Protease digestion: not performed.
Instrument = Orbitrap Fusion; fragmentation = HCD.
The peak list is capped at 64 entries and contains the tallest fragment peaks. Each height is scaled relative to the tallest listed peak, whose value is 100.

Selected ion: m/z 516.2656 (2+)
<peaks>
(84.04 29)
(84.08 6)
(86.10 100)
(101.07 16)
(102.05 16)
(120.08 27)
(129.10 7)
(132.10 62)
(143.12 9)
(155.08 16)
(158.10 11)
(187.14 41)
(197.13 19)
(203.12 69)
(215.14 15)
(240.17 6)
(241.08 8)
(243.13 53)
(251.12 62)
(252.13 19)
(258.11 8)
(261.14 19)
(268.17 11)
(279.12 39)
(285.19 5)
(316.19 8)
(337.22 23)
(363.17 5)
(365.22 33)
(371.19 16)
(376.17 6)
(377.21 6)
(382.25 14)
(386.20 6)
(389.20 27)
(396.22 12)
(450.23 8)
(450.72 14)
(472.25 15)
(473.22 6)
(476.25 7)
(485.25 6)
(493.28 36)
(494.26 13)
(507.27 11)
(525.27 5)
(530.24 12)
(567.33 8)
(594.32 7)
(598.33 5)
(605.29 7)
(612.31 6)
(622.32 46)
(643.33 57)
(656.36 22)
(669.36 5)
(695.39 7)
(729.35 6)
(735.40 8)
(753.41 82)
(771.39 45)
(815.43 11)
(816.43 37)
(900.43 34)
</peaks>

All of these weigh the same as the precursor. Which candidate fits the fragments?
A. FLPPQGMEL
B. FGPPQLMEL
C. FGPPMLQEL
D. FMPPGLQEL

Answer: D
b and y ions that find a matching peak: 4 for A, 4 for B, 7 for C and 12 for D.

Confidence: almost certain, 99%
Marked peaks:
* 84.04 = imm(E-H2O)
* 86.10 = imm(L/I)
* 101.07 = imm(Q)
* 102.05 = imm(E)
* 120.08 = imm(F)
* 132.10 = y1+
* 155.08 = internal PG
* 243.13 = y2-H2O+
* 251.12 = a2+
* 252.13 = internal PPG
* 258.11 = internal QE
* 261.14 = y2+
* 268.17 = internal PGL
* 279.12 = b2+
* 365.22 = internal PPGL
* 371.19 = y3-H2O+
* 376.17 = b3+
* 389.20 = y3+
* 396.22 = internal PGLQ
* 473.22 = b4+
* 493.28 = internal PPGLQ
* 525.27 = internal PGLQE
* 530.24 = b5+
* 622.32 = internal PPGLQE
* 643.33 = b6+
* 656.36 = y6+
* 735.40 = y7-H2O+
* 753.41 = y7+
* 771.39 = b7+
* 900.43 = b8+